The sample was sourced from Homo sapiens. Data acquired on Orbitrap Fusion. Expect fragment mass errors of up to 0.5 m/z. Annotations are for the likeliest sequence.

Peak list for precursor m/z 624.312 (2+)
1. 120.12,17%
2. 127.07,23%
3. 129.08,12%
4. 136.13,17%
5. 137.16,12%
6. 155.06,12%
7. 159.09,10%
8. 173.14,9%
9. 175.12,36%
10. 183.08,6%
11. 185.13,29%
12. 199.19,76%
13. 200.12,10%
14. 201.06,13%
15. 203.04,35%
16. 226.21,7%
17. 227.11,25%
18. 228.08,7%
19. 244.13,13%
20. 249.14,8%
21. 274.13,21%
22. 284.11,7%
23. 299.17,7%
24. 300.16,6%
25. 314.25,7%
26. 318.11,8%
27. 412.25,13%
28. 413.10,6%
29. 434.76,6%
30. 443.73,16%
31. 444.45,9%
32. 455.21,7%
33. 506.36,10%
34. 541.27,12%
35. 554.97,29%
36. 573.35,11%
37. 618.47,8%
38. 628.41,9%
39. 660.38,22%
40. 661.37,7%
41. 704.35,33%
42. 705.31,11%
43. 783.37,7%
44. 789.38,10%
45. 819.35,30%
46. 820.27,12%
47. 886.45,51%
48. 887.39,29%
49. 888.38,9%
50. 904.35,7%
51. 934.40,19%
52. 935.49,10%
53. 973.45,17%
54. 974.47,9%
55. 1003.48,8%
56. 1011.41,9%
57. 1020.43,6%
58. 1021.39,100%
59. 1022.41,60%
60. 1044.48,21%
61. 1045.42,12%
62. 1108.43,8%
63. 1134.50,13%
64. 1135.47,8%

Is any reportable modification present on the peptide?
Yes, namely a heavy SILAC label on R10.

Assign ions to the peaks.
imm(Y) (136.13), y1 (185.13), a2 (199.19), b2 (227.11), y2 (284.11), b3 (314.25), y3 (412.25), y4 (541.27), y5 (704.35), y5 13C (705.31), y6 (819.35), y6 13C (820.27), y7 (934.40), y7 13C (935.49), y8-H2O (1003.48), y8 (1021.39), y8 13C (1022.41), y9 (1134.50), y9 13C (1135.47)

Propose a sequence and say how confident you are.
LLSDDYEQVR(+10) (0.99)

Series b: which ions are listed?
b2 and b3.

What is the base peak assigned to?
m/z 1021.39 is assigned as y8, that is, the last 8 residues (SDDYEQVR), charge 1+.

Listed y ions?
y1, y2, y3, y4, y5, y6, y7, y8 and y9.

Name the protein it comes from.
Integrator complex subunit 4 (INTS4, Q96HW7), residues 240 to 249.